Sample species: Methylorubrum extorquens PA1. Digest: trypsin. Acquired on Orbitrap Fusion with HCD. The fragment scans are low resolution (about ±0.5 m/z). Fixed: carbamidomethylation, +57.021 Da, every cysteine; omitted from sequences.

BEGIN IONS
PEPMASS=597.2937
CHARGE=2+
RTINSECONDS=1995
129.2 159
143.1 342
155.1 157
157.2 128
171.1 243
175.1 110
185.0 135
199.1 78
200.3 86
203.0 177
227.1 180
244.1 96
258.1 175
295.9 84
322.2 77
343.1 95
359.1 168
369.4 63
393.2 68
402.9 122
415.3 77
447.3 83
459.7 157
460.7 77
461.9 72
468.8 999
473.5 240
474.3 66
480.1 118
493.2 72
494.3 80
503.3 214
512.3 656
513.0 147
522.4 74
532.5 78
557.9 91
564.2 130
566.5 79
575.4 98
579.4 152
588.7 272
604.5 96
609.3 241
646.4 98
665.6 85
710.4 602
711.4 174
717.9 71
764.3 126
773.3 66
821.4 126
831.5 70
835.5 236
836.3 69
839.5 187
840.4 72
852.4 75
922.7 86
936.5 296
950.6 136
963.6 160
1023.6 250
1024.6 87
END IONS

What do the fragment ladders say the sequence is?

The precursor ion (m/z 597.2937, charge 2+) has a neutral mass of 1192.573 Da.

y ladder, read from the C-terminal end, beginning with water plus a proton (19.018):
y1 175.1: +156.1 = R
y2 322.2: +147.1 = F
y3 393.2: +71.0 = A
y4 522.4: +129.2 = E
y5 609.3: +86.9 = S
y6 710.4: +101.1 = T
y7 839.5: +129.1 = E
y8 936.5: +97.0 = P
y9 1023.6: +87.1 = S
Delta mass, final y ion to intact peptide (MH+): 170.0 = a gap (could be A + V, or G + L/I, in either order)

b ions: N-terminus first, starting mass one proton (1.007):
b2 171.1: +170.1 = a gap (could be A + V, or G + L/I, in either order)
b3 258.1: +87.0 = S

So far the sequence reads <gap 170.1>SPETSEAFR, with masses in place of the unread parts.

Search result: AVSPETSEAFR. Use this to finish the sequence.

The gap of 170.1 is AV, calculated 170.106.
The whole peptide comes to 1192.572 Da, against 1192.573 measured.

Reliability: 99%
Peak annotations: 175.1 = y1; 322.2 = y2; 393.2 = y3; 522.4 = y4; 609.3 = y5; 710.4 = y6; 839.5 = y7; 936.5 = y8; 468.8 = y8^2; 1023.6 = y9; 512.3 = y9^2; 171.1 = b2; 258.1 = b3; 157.2 = y1-18; 821.4 = y7-18; 143.1 = a2; 773.3 = a8; 711.4 = y6+i; 840.4 = y7+i; 1024.6 = y9+i